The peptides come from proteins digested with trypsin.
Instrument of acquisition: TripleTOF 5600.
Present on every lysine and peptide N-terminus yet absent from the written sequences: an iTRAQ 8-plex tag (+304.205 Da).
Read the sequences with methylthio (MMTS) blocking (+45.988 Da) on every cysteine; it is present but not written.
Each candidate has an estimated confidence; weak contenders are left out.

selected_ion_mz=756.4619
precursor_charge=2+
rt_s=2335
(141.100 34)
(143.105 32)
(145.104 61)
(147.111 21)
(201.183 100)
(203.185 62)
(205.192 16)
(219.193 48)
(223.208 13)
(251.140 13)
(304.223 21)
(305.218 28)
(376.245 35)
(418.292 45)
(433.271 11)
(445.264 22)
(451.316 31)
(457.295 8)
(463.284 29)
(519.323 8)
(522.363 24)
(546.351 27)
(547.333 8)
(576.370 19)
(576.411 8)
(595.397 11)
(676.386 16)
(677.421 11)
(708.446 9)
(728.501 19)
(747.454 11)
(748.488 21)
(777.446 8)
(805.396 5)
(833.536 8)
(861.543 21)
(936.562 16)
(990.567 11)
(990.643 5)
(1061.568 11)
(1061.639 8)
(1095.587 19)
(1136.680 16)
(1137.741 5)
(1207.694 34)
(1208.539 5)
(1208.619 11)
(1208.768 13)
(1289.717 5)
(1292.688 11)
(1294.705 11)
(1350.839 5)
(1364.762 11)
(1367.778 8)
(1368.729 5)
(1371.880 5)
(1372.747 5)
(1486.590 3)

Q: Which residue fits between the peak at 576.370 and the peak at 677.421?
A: Measured gap 101.051 versus residue mass 101.048: a match to threonine (T).

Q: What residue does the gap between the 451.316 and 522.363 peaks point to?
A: The separation is 71.047, consistent with alanine (A) at residue mass 71.037.

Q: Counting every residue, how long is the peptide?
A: The peptide is 9 residues long.

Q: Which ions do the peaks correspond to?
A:
- 451.32: y1
- 522.36: y2
- 936.56: y6
- 1136.68: y8
- 376.25: b1
- 463.28: b2
- 576.37: b3
- 677.42: b4
- 861.54: b6
- 990.57: b7
- 445.26: b2-H2O
- 833.54: a6
- 747.45: precursor-H2O^2

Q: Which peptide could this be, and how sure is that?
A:
#1 ASITALEAK | 0.99